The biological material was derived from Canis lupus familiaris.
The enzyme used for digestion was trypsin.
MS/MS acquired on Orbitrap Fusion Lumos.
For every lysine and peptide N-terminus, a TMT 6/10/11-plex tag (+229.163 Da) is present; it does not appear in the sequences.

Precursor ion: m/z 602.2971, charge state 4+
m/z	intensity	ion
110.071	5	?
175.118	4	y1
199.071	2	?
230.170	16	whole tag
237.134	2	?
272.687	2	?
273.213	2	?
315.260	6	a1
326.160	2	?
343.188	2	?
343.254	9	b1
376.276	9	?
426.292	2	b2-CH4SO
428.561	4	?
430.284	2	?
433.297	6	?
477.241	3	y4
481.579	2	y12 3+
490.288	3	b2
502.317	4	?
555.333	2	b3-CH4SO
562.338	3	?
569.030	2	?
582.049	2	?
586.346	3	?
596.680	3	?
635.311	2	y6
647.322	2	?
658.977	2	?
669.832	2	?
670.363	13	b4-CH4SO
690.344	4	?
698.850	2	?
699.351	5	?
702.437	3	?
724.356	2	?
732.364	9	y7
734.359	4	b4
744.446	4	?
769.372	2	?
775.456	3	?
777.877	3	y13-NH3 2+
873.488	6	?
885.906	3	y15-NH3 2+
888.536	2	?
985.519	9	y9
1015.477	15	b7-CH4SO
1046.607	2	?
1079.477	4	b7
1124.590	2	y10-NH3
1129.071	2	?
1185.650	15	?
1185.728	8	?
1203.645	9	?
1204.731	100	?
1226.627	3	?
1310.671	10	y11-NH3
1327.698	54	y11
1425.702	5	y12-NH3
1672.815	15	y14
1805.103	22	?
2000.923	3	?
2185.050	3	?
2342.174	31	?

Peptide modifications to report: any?
Yes, modified as follows: oxidation on M2.

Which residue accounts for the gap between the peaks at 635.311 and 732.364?
Gap: 97.053 | Match: proline (P) | Residue mass: 97.053

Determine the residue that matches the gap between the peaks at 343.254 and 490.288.
A residue mass of 147.035, that of methionine (M) with oxidation, matches the observed gap of 147.034.

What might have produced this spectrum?
1) LM(ox)EDTEDWRPRPGTSQSR, firm

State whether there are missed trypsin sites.
Count: 0.